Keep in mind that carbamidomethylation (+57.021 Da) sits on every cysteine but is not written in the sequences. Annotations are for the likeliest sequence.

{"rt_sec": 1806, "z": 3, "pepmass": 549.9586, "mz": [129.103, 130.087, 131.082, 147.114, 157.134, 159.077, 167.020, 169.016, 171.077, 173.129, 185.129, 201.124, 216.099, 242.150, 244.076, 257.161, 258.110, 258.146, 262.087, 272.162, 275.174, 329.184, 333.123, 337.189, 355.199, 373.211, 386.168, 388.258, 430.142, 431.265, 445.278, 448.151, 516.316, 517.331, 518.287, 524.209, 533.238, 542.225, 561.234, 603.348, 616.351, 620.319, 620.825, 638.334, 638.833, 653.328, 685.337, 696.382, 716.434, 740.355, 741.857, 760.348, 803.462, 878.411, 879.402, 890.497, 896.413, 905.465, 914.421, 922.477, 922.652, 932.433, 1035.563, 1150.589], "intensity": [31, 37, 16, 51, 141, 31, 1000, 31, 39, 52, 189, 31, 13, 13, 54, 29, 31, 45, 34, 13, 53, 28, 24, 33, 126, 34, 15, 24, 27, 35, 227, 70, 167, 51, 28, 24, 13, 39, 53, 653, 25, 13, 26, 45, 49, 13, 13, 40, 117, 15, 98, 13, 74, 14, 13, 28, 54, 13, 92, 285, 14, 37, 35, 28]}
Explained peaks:
129.10	y1-H2O
130.09	y1-NH3
131.08	int(AS-CO)
147.11	y1
157.13	a2
159.08	int(AS)
173.13	int(SI-CO)
185.13	b2
201.12	int(SI)
216.10	int(SAG)
242.15	int(LQ)
257.16	y2-H2O
258.15	y2-NH3
272.16	b3
275.17	y2
329.18	int(ISAG)
355.20	b4-H2O
373.21	b4
386.17	int(PGSGS)
388.26	y3
445.28	y4
516.32	y5
603.35	y6
638.33	y14^2
638.83	y14^2 isotope
653.33	b8-H2O
716.43	y7
740.36	b9-H2O
803.46	y8
890.50	y9
914.42	b11-H2O
932.43	b11
What it could be:
1. LASTPGSGSSSISAGLQK, 99%
Molecular formula: C68H118N20O27
Monoisotopic mass: 1646.8475 Da
Precursor error: +3.9 ppm
Bond coverage: 12 of 17
Measured neutral mass: 1646.854 Da

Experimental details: Species sampled: Homo sapiens. Fragmented using HCD.